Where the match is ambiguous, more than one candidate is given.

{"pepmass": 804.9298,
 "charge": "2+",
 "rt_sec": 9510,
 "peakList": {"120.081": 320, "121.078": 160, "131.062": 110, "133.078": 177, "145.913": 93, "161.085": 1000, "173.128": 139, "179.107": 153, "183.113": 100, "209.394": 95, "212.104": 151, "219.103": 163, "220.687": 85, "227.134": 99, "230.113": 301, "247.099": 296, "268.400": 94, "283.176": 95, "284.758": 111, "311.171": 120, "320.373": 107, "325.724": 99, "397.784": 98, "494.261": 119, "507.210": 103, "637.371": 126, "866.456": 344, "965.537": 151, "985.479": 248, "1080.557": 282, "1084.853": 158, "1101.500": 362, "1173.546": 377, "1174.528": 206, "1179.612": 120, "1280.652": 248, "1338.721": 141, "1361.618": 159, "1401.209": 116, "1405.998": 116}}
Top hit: AGTVTVDVTSAIAEFK
Certainty: 0.90
Mods: none
Formula: C71H117N17O25
Calculated mass: 1607.8407 Da
Mass error: +2.7 ppm
Share of listed intensity explained: 29%
Protein match: Ribosomal protein (LOC112276240, A0A2K1IIX1)
Species: Physcomitrium patens
Measured neutral mass: 1607.845 Da
Stretches of unproven order: A1-T3, T9-I12, A13-K16
Fragment matches:
120.081	imm. F
212.104	b3-H2O
230.113	b3
311.171	b4-H2O
494.261	y4
866.456	y8
965.537	y9
1080.557	y10
1179.612	y11
1280.652	y12

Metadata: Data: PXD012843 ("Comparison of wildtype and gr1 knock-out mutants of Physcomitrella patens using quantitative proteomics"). Sample origin: Physcomitrium patens. The study asks how loss of the plastid/mitochondrial glutathione reductase GR1 affects the moss proteome and redox balance. Wild-type background (redox sensor line) and gr1 knockout protonema were metabolically labelled with 15N and mixed, under low light or after 1 h of high light, with one label swap per light condition. Recorded for this sample: material: protonema; treatment: high light; time: 1 h; mixed genotypes: wild type background (plastid roGFP2 sensor line) and gr1 knockout. Enzymatic digestion was performed using trypsin. Measured on Q Exactive (HCD).